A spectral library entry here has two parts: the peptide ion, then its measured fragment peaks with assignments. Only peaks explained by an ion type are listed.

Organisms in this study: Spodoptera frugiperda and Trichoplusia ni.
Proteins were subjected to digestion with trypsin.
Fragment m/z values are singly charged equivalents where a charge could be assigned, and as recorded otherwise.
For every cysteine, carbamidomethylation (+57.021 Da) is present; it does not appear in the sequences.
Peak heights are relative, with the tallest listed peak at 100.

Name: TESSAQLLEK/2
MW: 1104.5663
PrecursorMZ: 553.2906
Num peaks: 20
129.102 2 y1-H2O
130.086 2 y1-NH3
147.112 6 y1
159.076 2 internal-SA
203.103 56 a2
231.098 37 b2
258.146 2 y2-H2O
276.155 7 y2
313.186 2 internal-AQL
374.168 5 internal-SSAQ
389.237 8 y3
502.324 9 y4
544.289 5 parent-H2O²⁺
613.352 2 y5-NH3
701.419 10 y6
788.452 21 y7
857.470 2 y8-H2O
875.484 100 y8
986.522 2 y9-H2O
1004.522 6 y9
Match probability: 99%

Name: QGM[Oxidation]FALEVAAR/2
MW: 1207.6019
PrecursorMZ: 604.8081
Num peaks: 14
158.092 5 a2
168.076 9 b2-H2O
175.118 19 y1
186.087 6 b2
316.096 71 b3-NH3
317.190 8 y3
416.262 26 y4
463.163 25 b4-NH3
534.201 17 b5-NH3
545.304 41 y5
658.389 100 y6
729.433 80 y7
876.496 75 y8
959.528 20 y9-CH4SO
Match probability: 99%

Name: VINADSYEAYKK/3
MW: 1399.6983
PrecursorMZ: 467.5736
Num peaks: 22
129.103 30 y1-H2O
130.087 5 y1-NH3
136.076 25 imm. Y
147.113 16 y1
158.092 41 internal-NA-CO
185.165 100 a2
186.088 30 internal-NA
213.159 20 b2
228.134 8 internal-IN
275.209 25 y2
292.166 8 internal-YK
301.115 6 internal-NAD
438.275 15 y3
509.308 22 y4
586.268 6 y10-NH3²⁺
594.785 16 y10²⁺
638.355 22 y5
801.417 17 y6
888.448 30 y7
1003.469 89 y8
1074.511 32 y9
1188.535 5 y10
Match probability: 99%

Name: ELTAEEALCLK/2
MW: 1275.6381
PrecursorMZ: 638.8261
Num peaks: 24
129.103 4 y1-H2O
145.097 11 internal-TA-CO
147.113 18 y1
173.092 16 internal-TA
201.088 5 internal-AE
215.139 86 a2
225.124 12 b2-H2O
243.135 23 b2
260.197 12 y2
274.120 4 internal-LC
326.172 36 b3-H2O
330.128 4 internal-AEE
344.180 6 b3
397.208 15 b4-H2O
420.228 32 y3
533.313 19 y4
604.350 26 y5
715.378 5 y6-H2O
716.363 6 y6-NH3
733.392 58 y6
844.425 12 y7-H2O
862.436 86 y7
933.476 69 y8
1034.524 100 y9
Match probability: 99%

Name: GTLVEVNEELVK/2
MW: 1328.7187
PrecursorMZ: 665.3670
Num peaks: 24
129.103 7 y1-H2O
130.086 4 y1-NH3
147.113 8 y1
159.076 4 b2
185.165 13 internal-LV-CO
201.123 5 internal-VE-CO
213.160 6 internal-LV
229.118 7 internal-VE
244.093 5 internal-NE
246.181 6 y2
254.150 57 b3-H2O
272.161 12 b3
359.266 8 y3
371.231 5 b4
373.133 8 internal-NEE
486.223 6 internal-NEEL
488.309 6 y4
617.354 4 y5
731.395 26 y6
830.463 47 y7
941.492 12 y8-H2O
959.505 100 y8
1058.575 51 y9
1171.648 6 y10
Match probability: 99%

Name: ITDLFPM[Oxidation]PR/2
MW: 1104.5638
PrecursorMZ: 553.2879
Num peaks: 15
120.081 60 imm. F
175.119 71 y1
187.144 71 a2
197.129 22 b2-H2O
215.139 46 b2
312.156 35 b3-H2O
330.166 66 b3
452.263 83 y4-CH4SO
516.260 96 y4
599.332 57 y5-CH4SO
663.328 37 y5
712.415 51 y6-CH4SO
827.441 100 y7-CH4SO
891.439 29 y7
928.488 40 y8-CH4SO
Match probability: 99%